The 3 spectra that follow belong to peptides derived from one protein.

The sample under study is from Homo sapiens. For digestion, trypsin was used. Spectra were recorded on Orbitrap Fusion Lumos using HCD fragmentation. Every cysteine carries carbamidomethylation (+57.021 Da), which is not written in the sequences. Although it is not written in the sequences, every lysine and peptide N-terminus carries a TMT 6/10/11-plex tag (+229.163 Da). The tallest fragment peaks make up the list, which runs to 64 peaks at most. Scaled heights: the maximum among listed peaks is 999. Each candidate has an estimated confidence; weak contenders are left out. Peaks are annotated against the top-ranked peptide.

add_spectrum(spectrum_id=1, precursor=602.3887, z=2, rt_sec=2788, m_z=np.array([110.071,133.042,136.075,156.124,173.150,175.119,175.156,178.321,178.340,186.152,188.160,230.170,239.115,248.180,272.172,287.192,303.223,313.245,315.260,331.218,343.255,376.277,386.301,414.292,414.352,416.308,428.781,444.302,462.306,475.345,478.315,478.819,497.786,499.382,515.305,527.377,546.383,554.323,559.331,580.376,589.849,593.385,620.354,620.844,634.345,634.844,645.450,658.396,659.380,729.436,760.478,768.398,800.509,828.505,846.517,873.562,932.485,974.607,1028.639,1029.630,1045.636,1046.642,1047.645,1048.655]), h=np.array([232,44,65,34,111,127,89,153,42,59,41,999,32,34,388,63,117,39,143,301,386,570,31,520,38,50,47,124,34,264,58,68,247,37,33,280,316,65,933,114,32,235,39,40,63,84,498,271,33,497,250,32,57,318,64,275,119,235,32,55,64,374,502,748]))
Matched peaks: y1+ +K at 376.28; y2+ +V at 475.35; y3+ +A at 546.38; y4+ +V at 645.45; y5+ +D at 760.48; y6+ +L at 873.56; b1+ +T at 331.22; b2+ +L at 444.30; b3+ +D at 559.33; b4+ +V at 658.40; b5+ +A at 729.44; b6+ +V at 828.51; a1+ at 303.22; a2+ at 416.31; a6+ at 800.51; precursor-H2O++ at 593.39; whole tag at 230.17
Leading candidate: TLDVAVK [99%]

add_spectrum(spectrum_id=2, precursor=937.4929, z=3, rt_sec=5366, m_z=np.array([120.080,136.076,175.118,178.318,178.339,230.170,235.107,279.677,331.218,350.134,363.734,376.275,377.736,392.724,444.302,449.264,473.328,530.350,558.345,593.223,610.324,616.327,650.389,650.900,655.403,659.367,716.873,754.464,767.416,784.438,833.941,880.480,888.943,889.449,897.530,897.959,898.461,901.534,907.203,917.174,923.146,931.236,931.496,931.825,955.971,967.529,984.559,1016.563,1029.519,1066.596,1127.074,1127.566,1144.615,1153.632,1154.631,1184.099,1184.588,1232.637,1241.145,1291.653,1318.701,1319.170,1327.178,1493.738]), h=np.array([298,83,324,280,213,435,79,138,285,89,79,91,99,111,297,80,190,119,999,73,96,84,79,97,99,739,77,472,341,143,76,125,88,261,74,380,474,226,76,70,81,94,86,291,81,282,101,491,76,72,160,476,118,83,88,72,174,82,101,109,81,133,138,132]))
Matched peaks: y1+ +R at 175.12; y4++ +VQR at 279.68; y6+ +PE at 784.44; y6++ at 392.72; y7+ +L at 897.53; y7++ at 449.26; y8+ +S at 984.56; y11++ +FSV at 659.37; y12++ +D at 716.87; y14++ +SF at 833.94; y15++ +Q at 897.96; y19++ at 1127.07; y20++ +N at 1184.10; b1+ +T at 331.22; b2+ +L at 444.30; b3+ +N at 558.35; b4+ +P at 655.40; b5+ +V at 754.46; b6+ +F at 901.53; b7+ +D at 1016.56; b8+ +Q at 1144.62; b11+ +SFD at 1493.74; b21++ at 1318.70; y6-NH3+ at 767.42; y8-NH3+ at 967.53; y9-NH3+ at 1066.60; y10-NH3+ at 1153.63; y15-H2O++ at 888.94; y15-NH3++ at 889.45; a3+ at 530.35; precursor-H2O+++ at 931.50; precursor-NH3+++ at 931.83; internal-SF at 235.11; internal-SFD at 350.13; imm F at 120.08; whole tag at 230.17; y15++ isotope at 898.46; y10-NH3+ isotope at 1154.63
Leading candidate: TLNPVFDQSFDFSVSLPEVQRR [99%]

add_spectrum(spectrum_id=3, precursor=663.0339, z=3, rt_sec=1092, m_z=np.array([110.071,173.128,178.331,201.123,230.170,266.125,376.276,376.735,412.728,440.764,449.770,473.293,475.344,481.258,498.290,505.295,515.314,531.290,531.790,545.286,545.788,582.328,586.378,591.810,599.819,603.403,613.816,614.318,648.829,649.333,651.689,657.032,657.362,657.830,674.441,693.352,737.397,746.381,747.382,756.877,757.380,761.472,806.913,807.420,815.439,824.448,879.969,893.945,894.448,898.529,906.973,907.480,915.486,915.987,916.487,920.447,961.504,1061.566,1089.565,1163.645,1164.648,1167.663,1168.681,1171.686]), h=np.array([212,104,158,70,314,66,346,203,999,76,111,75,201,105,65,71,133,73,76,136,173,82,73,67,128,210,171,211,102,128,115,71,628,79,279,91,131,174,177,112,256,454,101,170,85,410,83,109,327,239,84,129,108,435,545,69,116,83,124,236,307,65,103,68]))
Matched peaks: y1+ +K at 376.28; y2+ +V at 475.34; y3+ +Q at 603.40; y4+ +A at 674.44; y5+ +S at 761.47; y6+ +H at 898.53; y6++ at 449.77; y8+ +HQ at 1163.65; y8++ at 582.33; b2+ +ER at 515.31; b5+ +PPD at 824.45; b5++ at 412.73; b6+ +H at 961.50; b6++ at 481.26; b7+ +Q at 1089.57; b7++ at 545.29; b8++ +H at 613.82; b11++ +SAQ at 756.88; y3-NH3+ at 586.38; y6-H2O++ at 440.76; b2-NH3+ at 498.29; b5-NH3+ at 807.42; a7+ at 1061.57; precursor-H2O+++ at 657.03; precursor-NH3+++ at 657.36; internal-HQ at 266.13; imm H at 110.07; whole tag at 230.17; b7++ isotope at 545.79; b8++ isotope at 614.32; y8+ isotope at 1164.65
Leading candidate: ERPPDHQHSAQVK [99%]

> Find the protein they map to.
Extended synaptotagmin-2 (ESYT2, A0FGR8).

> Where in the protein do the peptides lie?
ERPPDHQHSAQVK (661-673), TLNPVFDQSFDFSVSLPEVQRR (847-868), TLDVAVK (869-875).

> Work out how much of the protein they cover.
The peptides cover 42 of the 921 residues, i.e. 5%.